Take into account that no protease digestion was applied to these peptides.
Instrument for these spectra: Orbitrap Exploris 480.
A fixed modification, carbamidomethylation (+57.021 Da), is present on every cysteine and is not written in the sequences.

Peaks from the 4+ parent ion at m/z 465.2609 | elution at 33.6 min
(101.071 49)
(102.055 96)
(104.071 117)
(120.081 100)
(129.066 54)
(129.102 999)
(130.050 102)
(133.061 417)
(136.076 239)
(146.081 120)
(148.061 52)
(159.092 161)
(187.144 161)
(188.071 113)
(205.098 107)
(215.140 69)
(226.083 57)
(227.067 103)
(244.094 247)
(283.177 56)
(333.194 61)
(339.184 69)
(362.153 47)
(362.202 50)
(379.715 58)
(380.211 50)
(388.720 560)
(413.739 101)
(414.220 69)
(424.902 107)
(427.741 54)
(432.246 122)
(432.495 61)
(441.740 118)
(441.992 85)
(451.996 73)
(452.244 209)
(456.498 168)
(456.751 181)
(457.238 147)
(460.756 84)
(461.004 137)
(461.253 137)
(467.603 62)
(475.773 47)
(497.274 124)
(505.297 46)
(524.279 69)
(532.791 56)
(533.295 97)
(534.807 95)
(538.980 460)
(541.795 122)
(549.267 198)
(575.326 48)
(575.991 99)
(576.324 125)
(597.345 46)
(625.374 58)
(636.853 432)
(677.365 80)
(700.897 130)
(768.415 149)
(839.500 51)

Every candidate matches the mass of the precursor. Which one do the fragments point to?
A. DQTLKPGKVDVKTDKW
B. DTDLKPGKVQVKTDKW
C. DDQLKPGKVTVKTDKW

Option A.

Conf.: 0.99
Ions assigned:
imm Q: 101.071
imm W: 159.092
y1: 205.098
b2-18: 226.083
b2-17: 227.067
b2: 244.094
int. KPG: 283.177
y2: 333.194
y5^2: 339.184
y6-18^2: 379.715
y6-17^2: 380.211
y6^2: 388.720
y11^3: 424.902
parent-18^4: 460.756
parent-17^4: 461.004
parent-17^4 isotope: 461.253
y12^3: 467.603
b9-17^2: 475.773
int. PGKVD: 497.274
y13^3: 505.297
b10-18^2: 532.791
y14^3: 538.980
b10^2: 541.795
y4: 549.267
y11^2: 636.853
y5: 677.365
y12^2: 700.897